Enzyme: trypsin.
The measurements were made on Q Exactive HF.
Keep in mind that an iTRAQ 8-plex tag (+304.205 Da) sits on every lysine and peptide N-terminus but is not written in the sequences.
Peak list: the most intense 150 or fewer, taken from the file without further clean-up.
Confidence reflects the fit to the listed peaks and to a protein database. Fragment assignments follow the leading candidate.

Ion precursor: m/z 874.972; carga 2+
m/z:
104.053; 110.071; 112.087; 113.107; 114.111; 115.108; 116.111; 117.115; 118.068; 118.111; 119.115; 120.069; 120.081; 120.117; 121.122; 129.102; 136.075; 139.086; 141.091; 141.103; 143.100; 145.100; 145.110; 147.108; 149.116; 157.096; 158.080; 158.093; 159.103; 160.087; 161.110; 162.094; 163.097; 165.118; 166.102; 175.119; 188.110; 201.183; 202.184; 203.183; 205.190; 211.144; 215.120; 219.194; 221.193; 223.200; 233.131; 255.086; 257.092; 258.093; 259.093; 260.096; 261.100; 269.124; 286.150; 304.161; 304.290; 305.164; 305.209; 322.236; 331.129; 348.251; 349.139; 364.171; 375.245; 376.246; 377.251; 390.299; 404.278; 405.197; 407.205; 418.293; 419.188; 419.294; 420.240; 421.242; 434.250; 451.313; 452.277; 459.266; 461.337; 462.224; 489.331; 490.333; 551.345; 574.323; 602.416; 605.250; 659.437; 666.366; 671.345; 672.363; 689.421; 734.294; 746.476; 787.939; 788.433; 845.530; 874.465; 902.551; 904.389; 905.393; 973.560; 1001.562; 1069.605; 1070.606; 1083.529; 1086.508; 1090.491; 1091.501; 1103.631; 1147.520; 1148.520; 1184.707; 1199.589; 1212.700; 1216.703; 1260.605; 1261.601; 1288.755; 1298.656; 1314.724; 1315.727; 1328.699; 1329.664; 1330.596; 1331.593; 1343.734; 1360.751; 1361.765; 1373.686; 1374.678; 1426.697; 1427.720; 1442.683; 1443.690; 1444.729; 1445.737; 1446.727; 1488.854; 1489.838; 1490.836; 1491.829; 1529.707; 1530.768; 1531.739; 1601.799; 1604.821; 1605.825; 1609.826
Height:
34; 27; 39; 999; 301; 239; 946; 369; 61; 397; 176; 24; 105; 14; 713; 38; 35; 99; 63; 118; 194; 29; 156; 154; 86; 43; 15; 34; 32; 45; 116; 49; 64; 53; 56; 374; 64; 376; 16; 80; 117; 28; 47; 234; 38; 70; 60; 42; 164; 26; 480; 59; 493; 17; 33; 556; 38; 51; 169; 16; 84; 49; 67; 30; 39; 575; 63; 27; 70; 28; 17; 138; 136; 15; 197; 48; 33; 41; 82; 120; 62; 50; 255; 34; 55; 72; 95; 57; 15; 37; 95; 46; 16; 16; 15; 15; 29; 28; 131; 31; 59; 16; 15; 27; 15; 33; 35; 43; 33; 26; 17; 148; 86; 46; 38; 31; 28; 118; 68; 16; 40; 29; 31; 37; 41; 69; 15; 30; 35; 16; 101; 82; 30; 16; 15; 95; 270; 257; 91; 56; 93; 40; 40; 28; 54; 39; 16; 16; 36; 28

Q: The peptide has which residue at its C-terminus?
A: Arginine, symbol R.

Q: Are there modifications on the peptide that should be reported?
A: None to report.

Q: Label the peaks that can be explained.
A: 113.107: tag reporter; 116.111: tag reporter; 121.122: tag reporter; 376.246: b1; 304.161: y2; 118.111: tag reporter; 175.119: y1; 117.115: tag reporter; 114.111: tag reporter; 489.331: b2; 115.108: tag reporter; 119.115: tag reporter; 305.209: intact tag; 1147.520: y11; 419.188: y3; 1260.605: y12; 1373.686: y13; 602.416: b3; 1148.520: y11 M+1; 1374.678: y13 M+1; 1261.601: y12 M+1; 377.251: b1 M+1; 461.337: a2; 904.389: y8; 605.250: y5; 305.164: y2 M+1; 348.251: a1; 112.087: imm. R-NH3; 158.093: y1-NH3; 490.333: b2 M+1; 286.150: y2-H2O; 1090.491: y10; 902.551: b7; 845.530: b6; 1091.501: y10 M+1; 905.393: y8 M+1; 734.294: y6; 659.437: b4; 746.476: b5; 120.117: tag reporter

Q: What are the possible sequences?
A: AILGSVGIEADDER
Reliability: firm

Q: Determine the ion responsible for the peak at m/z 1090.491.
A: m/z 1090.491 is due to y10, that is, the last 10 residues (SVGIEADDER), charge 1+.

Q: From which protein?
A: Large ribosomal subunit protein P2 (A0A3Q1GGV1), residues 25 to 38.

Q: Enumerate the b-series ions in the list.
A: b1, b2, b3, b4, b5, b6 and b7.